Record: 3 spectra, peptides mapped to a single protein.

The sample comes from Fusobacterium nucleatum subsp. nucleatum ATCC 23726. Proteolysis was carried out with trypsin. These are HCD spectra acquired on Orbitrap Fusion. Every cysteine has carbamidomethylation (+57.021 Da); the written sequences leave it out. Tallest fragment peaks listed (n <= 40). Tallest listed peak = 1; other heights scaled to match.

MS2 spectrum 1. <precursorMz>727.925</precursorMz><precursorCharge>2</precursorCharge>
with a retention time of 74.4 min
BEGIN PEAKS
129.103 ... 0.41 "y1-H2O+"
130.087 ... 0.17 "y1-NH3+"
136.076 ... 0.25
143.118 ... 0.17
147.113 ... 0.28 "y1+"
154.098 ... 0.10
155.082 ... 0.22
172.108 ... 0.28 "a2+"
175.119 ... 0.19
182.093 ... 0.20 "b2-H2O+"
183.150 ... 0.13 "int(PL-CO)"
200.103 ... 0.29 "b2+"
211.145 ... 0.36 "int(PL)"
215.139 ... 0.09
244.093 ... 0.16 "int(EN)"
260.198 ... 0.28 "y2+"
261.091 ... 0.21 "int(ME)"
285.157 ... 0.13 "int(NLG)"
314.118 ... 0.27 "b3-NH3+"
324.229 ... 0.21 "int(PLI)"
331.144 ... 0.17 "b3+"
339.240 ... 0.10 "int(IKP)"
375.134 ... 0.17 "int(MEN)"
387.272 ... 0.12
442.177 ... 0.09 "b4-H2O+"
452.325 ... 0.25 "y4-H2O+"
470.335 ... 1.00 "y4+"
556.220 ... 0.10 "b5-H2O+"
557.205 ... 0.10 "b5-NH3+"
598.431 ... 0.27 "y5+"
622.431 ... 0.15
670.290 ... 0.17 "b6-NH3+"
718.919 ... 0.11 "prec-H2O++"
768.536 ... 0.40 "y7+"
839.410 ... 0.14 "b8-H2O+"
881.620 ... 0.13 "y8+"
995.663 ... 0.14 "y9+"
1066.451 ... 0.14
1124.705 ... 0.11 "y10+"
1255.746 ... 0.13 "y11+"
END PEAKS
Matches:
* QAMENLGIKPLIK	very high

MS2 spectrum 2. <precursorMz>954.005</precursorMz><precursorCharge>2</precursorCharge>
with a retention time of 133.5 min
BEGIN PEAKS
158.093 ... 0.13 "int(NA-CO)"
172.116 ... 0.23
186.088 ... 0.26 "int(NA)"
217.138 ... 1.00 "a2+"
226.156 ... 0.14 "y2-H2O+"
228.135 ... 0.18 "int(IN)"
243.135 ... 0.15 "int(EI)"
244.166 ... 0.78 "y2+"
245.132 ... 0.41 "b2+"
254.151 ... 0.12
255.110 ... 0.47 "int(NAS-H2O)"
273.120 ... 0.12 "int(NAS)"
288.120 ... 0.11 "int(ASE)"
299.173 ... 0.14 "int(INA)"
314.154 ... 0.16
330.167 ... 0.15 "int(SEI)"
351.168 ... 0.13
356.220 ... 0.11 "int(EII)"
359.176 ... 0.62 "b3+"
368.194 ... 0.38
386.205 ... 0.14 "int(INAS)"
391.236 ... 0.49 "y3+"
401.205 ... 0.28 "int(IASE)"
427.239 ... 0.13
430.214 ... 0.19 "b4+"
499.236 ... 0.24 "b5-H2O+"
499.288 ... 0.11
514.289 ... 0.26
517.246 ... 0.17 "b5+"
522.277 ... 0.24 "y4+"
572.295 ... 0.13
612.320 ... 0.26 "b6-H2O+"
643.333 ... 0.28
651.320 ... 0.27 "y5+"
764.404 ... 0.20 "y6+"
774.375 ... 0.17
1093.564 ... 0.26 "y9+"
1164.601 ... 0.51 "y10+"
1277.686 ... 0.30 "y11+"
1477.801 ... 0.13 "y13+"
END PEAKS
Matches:
* MINASLIASEIIEMFPK	very high

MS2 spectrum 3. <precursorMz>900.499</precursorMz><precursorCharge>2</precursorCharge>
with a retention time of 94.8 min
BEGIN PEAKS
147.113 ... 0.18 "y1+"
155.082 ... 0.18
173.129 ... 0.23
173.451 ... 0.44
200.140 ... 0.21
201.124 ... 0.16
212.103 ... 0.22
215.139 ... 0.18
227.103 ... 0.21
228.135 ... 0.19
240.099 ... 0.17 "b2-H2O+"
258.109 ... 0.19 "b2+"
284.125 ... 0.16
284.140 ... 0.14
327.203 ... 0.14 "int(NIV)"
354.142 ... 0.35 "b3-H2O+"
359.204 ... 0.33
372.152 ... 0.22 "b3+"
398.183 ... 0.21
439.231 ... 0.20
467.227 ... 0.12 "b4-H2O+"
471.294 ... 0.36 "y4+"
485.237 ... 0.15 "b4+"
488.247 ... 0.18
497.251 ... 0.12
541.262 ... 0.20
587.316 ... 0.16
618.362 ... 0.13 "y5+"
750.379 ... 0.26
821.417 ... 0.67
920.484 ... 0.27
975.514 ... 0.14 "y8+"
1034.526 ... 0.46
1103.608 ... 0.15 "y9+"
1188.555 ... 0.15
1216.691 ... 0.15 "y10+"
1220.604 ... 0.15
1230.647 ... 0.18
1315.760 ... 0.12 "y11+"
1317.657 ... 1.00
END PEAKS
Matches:
* EQNIVLKVEEFPNLK	very high

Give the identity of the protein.
Peptidase T (pepT, P58794).

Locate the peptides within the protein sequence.
EQNIVLKVEEFPNLK (112-126), MINASLIASEIIEMFPK (237-253), QAMENLGIKPLIK (343-355).

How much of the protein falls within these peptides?
A total of 45 of 412 residues (11%).